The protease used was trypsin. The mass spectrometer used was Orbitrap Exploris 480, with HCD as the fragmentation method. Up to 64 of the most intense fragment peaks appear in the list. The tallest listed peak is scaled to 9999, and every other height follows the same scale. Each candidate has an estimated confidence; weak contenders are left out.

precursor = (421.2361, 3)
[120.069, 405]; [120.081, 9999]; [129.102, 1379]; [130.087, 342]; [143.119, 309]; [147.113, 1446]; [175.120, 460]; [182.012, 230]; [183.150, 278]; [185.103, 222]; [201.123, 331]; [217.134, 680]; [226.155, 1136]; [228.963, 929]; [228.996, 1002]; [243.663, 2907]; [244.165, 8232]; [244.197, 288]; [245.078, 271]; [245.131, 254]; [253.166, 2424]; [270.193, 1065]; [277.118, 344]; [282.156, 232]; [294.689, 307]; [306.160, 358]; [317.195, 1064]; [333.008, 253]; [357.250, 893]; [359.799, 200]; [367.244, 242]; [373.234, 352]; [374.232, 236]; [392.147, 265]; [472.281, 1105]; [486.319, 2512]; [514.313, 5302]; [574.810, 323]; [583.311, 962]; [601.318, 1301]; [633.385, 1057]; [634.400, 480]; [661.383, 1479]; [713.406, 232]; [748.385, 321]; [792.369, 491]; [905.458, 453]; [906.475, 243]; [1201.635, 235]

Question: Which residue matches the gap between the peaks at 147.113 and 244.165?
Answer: gap=97.052; residue=proline (P); residue mass=97.053

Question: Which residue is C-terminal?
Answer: K = lysine.

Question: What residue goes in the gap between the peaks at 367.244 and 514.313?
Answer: Spacing 147.069 -> phenylalanine (F), residue mass 147.068.

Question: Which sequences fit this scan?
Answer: IRPFFEDLPK (prob. 99%)

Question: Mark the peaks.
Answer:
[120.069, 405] none; [120.081, 9999] immonium F; [129.102, 1379] y1-H2O; [130.087, 342] y1-NH3; [143.119, 309] none; [147.113, 1446] y1; [175.120, 460] b3-H2O++; [182.012, 230] none; [183.150, 278] none; [185.103, 222] none; [201.123, 331] none; [217.134, 680] internal PF-CO; [226.155, 1136] y2-H2O; [228.963, 929] none; [228.996, 1002] none; [243.663, 2907] none; [244.165, 8232] y2; [244.197, 288] none; [245.078, 271] internal ED; [245.131, 254] internal PF; [253.166, 2424] b2-NH3; [270.193, 1065] b2; [277.118, 344] internal FE; [282.156, 232] none; [294.689, 307] none; [306.160, 358] none; [317.195, 1064] none; [333.008, 253] none; [357.250, 893] y3; [359.799, 200] none; [367.244, 242] b3; [373.234, 352] none; [374.232, 236] none; [392.147, 265] internal FED; [472.281, 1105] y4; [486.319, 2512] a4; [514.313, 5302] b4; [574.810, 323] y9++; [583.311, 962] y5-H2O; [601.318, 1301] y5; [633.385, 1057] a5; [634.400, 480] none; [661.383, 1479] b5; [713.406, 232] none; [748.385, 321] y6; [792.369, 491] none; [905.458, 453] b7; [906.475, 243] none; [1201.635, 235] none